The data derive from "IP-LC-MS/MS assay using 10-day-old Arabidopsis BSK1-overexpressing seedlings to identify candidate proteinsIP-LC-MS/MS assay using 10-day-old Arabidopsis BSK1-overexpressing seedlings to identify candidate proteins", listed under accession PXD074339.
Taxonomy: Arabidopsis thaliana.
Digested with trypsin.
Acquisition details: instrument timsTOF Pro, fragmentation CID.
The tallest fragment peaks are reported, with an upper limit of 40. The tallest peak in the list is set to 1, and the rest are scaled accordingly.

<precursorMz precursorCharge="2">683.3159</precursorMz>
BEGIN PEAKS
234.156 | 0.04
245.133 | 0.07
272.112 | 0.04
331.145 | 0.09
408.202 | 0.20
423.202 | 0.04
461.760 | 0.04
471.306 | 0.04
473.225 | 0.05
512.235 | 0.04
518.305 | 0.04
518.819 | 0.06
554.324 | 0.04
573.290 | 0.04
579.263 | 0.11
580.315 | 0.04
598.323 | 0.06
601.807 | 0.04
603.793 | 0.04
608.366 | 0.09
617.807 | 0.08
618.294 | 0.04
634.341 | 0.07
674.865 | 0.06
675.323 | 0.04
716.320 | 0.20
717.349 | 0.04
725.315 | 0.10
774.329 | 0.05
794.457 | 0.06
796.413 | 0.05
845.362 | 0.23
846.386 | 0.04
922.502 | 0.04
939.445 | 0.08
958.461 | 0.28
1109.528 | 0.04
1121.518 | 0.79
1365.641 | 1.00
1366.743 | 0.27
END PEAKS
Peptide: MLYIEHC[+57.0215]ANSK
ID confidence: very strong, 99%
Alternative assignments: none in contention
Chemical formula: C58H92N16O18S2
Theoretical neutral mass: 1364.6217 Da
Matched intensity: 62%
Cleavages seen: 6 of 10
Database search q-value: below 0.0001
Marked peaks:
245.133: b2
408.202: b3
579.263: y5
617.807: y10++
716.320: y6
845.362: y7
958.461: y8
1121.518: y9
1365.641: precursor